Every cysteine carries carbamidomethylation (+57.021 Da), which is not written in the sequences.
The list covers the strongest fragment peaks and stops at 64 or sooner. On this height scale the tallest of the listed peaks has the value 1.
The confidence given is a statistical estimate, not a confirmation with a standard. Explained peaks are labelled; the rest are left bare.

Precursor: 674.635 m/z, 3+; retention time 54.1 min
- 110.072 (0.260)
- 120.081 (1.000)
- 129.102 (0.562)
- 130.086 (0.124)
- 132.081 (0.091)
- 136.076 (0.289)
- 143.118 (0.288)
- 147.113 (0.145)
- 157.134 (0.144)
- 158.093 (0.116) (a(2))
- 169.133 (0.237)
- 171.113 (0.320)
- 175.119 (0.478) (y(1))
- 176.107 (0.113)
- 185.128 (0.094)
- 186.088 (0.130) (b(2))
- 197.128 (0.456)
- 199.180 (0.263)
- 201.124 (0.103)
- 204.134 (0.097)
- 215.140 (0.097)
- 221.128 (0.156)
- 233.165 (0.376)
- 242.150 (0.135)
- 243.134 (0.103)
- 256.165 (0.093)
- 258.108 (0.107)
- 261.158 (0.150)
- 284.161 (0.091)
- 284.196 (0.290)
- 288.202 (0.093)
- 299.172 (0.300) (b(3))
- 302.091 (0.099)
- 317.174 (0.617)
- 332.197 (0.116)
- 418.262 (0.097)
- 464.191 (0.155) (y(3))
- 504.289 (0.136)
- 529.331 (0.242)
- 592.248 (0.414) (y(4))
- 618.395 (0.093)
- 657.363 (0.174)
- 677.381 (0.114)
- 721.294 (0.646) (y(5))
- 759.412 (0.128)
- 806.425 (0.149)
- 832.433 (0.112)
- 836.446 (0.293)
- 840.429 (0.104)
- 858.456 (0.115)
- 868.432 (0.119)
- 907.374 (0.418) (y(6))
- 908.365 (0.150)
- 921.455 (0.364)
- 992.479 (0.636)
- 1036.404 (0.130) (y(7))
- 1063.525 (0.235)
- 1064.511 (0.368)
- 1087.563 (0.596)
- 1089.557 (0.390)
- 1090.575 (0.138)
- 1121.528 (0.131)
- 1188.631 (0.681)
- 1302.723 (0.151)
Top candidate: NALLQETSEEWEQCER - 99%
Chemical formula: C83H128N24O33S; Monoisotopic mass: 2020.8796 Da; Intensity explained: 18%; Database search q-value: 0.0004; Source protein: Uncharacterized protein LOC551356 isoform X1 (LOC551356, A0A7M7MXR6); Location: 7755-7770; Species: Apis mellifera

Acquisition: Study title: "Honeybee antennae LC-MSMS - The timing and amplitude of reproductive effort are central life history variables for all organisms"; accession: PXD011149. Taxonomy: Apis mellifera. The protein sample was treated with trypsin for digestion. Instrument = Q Exactive.